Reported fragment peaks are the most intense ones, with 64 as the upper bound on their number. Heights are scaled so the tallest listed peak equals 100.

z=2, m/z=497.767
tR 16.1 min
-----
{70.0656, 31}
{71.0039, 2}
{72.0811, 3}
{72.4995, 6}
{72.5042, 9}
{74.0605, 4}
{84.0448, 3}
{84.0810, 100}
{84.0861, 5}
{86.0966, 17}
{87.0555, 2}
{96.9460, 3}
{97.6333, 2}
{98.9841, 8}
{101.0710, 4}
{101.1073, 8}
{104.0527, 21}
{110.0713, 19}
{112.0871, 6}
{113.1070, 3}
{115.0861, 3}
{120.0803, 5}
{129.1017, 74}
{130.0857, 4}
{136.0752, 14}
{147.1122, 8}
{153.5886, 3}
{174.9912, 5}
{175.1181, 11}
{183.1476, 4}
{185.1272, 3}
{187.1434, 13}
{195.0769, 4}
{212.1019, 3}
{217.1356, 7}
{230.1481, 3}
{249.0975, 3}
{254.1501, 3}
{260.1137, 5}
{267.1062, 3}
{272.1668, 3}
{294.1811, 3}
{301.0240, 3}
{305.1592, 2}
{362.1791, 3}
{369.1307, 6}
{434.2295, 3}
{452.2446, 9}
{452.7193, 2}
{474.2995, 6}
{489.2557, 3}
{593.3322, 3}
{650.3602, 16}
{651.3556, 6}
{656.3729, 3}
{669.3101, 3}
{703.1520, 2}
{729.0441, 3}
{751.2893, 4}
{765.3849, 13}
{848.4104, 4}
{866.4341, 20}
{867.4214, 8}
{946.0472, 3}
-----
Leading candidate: KTDGTIGFR [0.99]
PTMs: none
Molecular formula: C43H71N13O14
Bond coverage: 5 of 8
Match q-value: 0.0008
Taxon: Nitrospira moscoviensis
Fragment ions: 175.1181 y1 +R, 593.3322 y5, 650.3602 y6 +G, 765.3849 y7 +D, 866.4341 y8 +T, 230.1481 b2 +KT, 305.1592 y2-NH3, 362.1791 y3-NH3, 848.4104 y8-H2O, 101.1073 a1, 489.2557 p-NH3 2+, 74.0605 T immonium, 84.0810 K-NH3 immonium, 86.0966 L/I immonium, 112.0871 R-NH3 immonium, 120.0803 F immonium

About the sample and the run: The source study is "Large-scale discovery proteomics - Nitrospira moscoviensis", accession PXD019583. Sample: Nitrospira moscoviensis. The sample: run type: fraction series; strain: M-1; genome: NZ_CP011801.1; material: cells; medium: NOB mineral salts medium with nitrite; setting: membrane bioreactor, steady state; extract: soluble protein fraction, high pH reversed-phase fractionated; fraction: high pH fraction 3. The proteins were cleaved with trypsin. The instrument used was Q Exactive.